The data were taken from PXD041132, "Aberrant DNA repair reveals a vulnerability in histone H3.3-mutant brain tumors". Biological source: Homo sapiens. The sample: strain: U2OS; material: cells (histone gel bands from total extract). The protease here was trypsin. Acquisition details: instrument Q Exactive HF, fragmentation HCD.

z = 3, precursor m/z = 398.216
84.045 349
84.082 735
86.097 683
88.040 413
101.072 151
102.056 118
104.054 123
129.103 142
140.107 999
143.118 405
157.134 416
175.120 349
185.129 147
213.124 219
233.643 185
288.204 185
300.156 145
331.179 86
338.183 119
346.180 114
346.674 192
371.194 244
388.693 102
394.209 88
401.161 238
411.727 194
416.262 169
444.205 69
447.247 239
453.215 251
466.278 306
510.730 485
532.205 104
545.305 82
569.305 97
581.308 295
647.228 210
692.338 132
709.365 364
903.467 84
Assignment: DK[+56.0262]ALQDYRK [0.90]
Calculated mass: 1191.6248 Da
Intensity explained: 49%
Backbone bonds with an ion: 5 of 8
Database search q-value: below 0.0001
Source protein: 26S proteasome regulatory subunit 10B (PSMC6, P62333)
Residues: 6-14
Protein's organism: Homo sapiens
Neutral mass: 1191.626 Da
Residues the ladder does not order: D1-K2, Y7-K9
Labelled peaks: immonium K-NH3 (84.082) | immonium L/I (86.097) | a1 (88.040) | y5 (709.365) | immonium Q-NH3 (84.045) | y3 (466.278) | y4 (581.308) | b3 (371.194) | y7++ (447.247) | y6++ (411.727) | y5-NH3++ (346.674) | y3++ (233.643) | immonium Q (101.072) | b2 (300.156) | y1-H2O (129.103) | y5-NH3 (692.338) | y5-H2O++ (346.180)